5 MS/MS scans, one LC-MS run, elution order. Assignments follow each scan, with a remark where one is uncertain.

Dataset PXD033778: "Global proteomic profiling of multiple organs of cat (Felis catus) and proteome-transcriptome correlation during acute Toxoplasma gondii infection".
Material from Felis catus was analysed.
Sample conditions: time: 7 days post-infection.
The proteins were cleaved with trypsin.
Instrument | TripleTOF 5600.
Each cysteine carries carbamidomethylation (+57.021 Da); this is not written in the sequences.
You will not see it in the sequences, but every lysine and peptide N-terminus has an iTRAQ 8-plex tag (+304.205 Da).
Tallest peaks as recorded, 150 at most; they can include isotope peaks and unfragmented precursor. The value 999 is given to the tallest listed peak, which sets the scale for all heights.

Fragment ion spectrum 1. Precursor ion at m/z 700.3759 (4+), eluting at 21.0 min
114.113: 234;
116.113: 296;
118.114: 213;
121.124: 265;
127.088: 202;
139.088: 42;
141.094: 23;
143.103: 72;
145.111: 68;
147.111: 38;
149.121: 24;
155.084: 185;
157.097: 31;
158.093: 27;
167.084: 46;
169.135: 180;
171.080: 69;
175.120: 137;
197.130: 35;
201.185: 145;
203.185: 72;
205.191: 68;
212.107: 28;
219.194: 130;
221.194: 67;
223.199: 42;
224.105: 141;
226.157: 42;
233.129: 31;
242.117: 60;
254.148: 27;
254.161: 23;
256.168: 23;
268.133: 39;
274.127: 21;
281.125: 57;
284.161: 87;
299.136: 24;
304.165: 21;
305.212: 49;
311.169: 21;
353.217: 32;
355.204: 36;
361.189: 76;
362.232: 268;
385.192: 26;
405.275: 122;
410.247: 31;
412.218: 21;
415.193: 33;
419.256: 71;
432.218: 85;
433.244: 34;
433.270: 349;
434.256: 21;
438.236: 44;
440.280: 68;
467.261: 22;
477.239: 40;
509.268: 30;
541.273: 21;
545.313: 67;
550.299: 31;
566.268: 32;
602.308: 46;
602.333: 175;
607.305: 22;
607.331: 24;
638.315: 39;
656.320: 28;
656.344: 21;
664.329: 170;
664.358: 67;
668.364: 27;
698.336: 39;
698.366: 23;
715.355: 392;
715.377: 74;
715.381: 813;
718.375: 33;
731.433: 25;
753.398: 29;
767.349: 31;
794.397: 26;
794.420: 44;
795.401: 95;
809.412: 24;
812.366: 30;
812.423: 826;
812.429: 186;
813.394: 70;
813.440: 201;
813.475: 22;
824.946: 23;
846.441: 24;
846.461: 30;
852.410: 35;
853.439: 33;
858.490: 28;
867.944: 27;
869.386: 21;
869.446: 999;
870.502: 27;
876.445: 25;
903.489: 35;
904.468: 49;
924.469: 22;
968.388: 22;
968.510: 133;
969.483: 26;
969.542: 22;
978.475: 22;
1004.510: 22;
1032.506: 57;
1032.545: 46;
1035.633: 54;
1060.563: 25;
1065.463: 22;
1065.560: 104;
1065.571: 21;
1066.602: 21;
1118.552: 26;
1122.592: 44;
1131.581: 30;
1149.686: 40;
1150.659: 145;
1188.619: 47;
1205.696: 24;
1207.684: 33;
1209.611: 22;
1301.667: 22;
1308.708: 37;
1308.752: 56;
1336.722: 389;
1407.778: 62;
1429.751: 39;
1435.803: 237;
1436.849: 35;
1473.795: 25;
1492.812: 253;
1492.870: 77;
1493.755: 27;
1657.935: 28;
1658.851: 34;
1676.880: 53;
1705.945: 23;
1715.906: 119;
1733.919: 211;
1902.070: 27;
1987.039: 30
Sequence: unassigned

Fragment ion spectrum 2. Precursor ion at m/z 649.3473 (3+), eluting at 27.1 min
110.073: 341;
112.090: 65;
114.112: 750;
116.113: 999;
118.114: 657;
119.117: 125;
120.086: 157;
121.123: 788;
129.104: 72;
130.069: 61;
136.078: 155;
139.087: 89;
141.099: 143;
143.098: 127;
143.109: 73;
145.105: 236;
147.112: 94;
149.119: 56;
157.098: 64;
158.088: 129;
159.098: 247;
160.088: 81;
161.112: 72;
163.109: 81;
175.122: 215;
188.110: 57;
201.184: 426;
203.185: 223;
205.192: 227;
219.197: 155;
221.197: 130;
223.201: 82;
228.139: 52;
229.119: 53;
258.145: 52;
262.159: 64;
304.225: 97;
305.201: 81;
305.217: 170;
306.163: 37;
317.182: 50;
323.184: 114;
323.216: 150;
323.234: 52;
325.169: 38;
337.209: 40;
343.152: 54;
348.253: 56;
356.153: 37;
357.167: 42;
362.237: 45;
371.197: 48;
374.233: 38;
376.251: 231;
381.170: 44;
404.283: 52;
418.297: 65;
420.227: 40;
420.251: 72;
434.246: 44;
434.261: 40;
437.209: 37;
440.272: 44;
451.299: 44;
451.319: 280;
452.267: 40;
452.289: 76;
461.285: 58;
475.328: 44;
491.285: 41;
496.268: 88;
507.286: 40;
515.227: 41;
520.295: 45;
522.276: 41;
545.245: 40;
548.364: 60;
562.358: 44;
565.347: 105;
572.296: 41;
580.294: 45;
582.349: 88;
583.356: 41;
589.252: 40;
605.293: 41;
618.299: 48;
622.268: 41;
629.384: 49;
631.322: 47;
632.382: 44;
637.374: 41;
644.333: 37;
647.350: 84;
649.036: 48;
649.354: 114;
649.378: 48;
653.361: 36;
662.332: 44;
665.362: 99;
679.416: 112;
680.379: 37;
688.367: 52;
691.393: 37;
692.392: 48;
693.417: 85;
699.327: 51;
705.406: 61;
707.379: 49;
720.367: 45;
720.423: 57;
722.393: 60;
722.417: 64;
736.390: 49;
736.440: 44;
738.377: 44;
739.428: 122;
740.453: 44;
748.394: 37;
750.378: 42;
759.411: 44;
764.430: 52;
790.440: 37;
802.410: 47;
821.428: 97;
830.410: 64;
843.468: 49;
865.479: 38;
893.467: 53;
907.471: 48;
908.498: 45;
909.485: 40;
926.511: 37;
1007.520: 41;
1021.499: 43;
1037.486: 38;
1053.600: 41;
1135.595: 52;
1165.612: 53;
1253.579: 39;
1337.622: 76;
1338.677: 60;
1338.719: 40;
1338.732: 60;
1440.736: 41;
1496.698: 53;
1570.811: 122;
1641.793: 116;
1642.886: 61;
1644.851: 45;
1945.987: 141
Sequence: no confident match

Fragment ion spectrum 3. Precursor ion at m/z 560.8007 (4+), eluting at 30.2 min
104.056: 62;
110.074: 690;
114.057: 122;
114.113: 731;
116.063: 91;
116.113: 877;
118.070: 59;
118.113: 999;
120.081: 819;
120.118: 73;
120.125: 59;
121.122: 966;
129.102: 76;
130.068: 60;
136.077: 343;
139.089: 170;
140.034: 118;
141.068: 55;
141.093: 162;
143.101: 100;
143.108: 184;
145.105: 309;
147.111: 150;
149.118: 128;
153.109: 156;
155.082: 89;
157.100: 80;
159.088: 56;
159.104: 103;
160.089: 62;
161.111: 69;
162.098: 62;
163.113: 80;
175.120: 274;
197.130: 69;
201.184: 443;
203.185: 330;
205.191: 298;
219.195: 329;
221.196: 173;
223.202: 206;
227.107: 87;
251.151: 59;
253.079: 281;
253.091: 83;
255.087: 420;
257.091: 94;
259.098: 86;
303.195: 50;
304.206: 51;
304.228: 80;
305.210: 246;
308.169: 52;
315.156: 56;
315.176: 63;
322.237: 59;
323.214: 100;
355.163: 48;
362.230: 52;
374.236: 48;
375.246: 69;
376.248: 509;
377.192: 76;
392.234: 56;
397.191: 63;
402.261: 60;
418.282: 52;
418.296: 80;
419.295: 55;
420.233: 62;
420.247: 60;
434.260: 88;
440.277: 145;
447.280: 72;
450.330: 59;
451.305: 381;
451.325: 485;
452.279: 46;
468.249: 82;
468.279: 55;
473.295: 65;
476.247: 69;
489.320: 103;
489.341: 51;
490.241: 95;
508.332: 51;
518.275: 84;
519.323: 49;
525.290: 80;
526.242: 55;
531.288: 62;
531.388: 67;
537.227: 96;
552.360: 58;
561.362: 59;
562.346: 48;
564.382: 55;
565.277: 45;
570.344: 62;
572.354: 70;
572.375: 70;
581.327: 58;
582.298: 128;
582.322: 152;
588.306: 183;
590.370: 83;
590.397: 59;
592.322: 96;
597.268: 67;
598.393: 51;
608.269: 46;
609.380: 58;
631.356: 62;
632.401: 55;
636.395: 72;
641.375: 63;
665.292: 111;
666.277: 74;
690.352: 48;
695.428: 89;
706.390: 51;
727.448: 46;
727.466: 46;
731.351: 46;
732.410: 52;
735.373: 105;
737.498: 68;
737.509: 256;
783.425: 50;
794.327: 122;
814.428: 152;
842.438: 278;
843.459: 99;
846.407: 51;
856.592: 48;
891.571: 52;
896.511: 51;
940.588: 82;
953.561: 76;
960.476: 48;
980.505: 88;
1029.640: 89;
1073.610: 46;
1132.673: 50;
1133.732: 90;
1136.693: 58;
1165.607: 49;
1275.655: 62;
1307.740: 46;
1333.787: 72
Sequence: KPGLEEAIEGACAMR 0.70 or something unlisted 0.30
Fragment matches:
175.12 → y1
377.19 → y3
537.23 → y4
608.27 → y5
665.29 → y6
794.33 → y7
737.51 → b1
891.57 → b3
1133.73 → b5
1333.79 → b7
305.21 → cleaved tag
114.11 → reporter ion
116.11 → reporter ion
118.11 → reporter ion
120.12 → reporter ion
121.12 → reporter ion

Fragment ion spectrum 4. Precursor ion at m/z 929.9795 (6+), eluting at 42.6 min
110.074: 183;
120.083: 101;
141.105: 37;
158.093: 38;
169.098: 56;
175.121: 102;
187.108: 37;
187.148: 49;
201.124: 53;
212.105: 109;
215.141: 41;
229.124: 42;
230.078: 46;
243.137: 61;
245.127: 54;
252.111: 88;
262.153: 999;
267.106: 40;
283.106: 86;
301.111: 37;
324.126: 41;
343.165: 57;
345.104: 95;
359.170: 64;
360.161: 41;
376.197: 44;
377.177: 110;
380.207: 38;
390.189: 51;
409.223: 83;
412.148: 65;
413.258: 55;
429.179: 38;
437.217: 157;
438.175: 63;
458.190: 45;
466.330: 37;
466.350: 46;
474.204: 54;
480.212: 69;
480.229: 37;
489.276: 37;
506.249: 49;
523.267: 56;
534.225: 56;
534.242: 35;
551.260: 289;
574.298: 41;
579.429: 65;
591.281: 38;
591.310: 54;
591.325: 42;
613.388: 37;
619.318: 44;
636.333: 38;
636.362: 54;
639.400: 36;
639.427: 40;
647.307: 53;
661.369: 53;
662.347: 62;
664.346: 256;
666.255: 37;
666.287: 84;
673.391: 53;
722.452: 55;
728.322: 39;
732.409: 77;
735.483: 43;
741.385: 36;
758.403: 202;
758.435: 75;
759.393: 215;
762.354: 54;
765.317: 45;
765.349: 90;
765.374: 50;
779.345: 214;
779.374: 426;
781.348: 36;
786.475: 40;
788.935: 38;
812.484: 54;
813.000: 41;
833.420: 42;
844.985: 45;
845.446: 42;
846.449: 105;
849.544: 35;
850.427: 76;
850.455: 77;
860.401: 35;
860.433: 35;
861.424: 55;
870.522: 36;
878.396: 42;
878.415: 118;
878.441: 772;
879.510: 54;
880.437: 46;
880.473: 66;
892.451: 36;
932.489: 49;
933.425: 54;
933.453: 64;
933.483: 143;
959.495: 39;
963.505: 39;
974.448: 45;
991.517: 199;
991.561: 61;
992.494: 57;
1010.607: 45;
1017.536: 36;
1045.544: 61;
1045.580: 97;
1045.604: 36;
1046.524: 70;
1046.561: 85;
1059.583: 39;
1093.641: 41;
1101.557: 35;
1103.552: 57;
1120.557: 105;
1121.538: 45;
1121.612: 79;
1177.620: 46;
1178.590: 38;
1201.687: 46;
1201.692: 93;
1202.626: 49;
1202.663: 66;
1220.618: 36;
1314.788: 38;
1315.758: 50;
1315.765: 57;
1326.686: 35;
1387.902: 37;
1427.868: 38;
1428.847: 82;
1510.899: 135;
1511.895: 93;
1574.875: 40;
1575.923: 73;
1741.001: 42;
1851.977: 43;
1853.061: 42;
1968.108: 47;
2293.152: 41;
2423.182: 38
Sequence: none found

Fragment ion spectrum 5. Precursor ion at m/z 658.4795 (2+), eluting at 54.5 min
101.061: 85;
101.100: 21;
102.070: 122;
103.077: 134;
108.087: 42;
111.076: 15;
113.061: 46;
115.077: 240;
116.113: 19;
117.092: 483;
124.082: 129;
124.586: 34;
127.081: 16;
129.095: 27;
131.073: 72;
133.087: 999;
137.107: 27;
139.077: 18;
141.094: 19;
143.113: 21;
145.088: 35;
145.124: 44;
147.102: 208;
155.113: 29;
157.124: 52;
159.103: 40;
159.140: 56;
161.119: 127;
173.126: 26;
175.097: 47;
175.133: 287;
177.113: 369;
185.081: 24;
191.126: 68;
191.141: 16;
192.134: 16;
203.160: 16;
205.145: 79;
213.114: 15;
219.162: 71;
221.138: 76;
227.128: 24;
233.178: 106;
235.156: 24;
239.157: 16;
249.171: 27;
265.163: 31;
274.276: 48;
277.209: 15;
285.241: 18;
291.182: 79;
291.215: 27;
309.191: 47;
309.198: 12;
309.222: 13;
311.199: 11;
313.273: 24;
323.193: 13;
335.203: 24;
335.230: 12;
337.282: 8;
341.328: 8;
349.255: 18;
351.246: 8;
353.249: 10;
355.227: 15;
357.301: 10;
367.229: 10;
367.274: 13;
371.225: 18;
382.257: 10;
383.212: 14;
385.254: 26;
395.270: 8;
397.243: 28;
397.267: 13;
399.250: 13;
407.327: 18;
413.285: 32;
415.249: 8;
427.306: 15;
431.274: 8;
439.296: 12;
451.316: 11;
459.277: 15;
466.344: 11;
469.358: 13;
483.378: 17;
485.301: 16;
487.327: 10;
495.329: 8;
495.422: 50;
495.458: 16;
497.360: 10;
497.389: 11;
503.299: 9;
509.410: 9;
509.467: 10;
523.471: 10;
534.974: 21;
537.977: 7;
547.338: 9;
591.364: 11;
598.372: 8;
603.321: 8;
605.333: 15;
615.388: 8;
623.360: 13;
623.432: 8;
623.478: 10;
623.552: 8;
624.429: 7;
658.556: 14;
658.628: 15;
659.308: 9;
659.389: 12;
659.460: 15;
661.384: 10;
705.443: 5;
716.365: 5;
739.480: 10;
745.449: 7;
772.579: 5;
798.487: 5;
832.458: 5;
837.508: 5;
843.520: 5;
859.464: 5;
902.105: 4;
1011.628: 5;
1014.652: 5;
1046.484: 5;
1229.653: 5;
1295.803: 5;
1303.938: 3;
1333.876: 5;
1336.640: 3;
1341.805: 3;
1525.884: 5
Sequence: unknown